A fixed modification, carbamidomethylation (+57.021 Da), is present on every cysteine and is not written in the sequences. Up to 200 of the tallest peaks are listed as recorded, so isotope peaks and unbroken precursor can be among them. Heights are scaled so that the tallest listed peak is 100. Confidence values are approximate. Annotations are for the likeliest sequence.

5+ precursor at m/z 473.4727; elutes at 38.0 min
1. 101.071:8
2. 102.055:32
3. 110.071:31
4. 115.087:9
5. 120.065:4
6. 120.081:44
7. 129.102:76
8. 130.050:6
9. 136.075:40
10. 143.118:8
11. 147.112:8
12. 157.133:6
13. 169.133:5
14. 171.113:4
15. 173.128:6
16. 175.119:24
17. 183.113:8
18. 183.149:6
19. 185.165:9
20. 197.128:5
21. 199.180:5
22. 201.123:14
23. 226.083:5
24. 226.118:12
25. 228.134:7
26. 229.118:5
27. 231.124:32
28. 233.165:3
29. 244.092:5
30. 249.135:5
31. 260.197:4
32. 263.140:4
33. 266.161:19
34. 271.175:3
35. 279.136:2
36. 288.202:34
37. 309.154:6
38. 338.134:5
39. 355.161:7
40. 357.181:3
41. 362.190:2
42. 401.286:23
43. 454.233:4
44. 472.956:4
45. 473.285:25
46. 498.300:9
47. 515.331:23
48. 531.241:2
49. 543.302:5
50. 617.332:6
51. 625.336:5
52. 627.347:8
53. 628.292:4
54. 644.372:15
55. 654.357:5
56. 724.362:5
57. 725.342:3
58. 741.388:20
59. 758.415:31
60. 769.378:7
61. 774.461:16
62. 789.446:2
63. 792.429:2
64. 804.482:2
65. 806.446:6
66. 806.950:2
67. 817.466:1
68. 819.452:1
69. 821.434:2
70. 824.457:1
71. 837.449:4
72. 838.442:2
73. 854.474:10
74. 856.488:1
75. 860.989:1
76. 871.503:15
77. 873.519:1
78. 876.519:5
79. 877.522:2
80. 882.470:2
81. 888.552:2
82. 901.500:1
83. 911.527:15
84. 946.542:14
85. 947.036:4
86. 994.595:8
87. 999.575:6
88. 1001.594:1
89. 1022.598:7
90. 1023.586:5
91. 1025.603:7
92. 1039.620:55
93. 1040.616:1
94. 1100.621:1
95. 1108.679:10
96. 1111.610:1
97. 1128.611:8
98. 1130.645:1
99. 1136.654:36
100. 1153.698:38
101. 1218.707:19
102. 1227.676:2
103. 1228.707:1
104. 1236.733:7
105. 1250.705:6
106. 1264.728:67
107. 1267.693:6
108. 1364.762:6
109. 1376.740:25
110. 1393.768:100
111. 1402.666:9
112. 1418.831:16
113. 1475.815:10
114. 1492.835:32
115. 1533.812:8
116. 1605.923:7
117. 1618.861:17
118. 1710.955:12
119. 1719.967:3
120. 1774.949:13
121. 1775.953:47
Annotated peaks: 101.071 -> imm(Q) | 102.055 -> imm(E) | 110.071 -> imm(H) | 143.118 -> GL-28 internal | 171.113 -> GL internal | 175.119 -> y1 | 201.123 -> EV-28 internal | 226.083 -> NE-18 internal | 226.118 -> PQ internal | 228.134 -> LN internal | 229.118 -> EV internal | 244.092 -> NE internal | 249.135 -> b2-17 | 266.161 -> b2 | 271.175 -> y2-17 | 288.202 -> y2 | 355.161 -> PQE internal | 401.286 -> y3 | 454.233 -> PQEV internal | 498.300 -> y4-17 | 515.331 -> y4 | 627.347 -> y5-17 | 644.372 -> y5 | 654.357 -> y11-17^2+ | 741.388 -> y6-17 | 758.415 -> y6 | 854.474 -> y7-17 | 871.503 -> y7 | 1022.598 -> b9-17 | 1039.620 -> b9 | 1040.616 -> b9 isotope | 1227.676 -> y10 | 1236.733 -> a11 | 1264.728 -> b11 | 1376.740 -> b12-17 | 1393.768 -> b12 | 1475.815 -> b13-17 | 1492.835 -> b13 | 1605.923 -> b14 | 1719.967 -> b15
Likeliest peptide: KHPIKHQGLPQEVLNENLLR
Confidence: 0.99
Lower-ranked matches: none close
Modifications: none
Elemental formula: C105H175N33O29
Calculated monoisotopic mass: 2362.3233 Da
Share of listed intensity explained: 49%
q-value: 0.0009
Protein: Alpha-S1-casein (CSN1S1, P02662)
Taxon: Bos taurus
Precursor neutral mass: 2362.327 Da
Residues whose order the peaks leave open: K1-H2, P3-L9

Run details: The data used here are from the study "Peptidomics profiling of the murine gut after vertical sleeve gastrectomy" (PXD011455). Species sampled: Mus musculus. Conditions of this sample: extract: 80% acetonitrile supernatant, HLB solid phase extraction, reduced and alkylated peptides. There was no protease digestion in this experiment. Spectra from Q Exactive.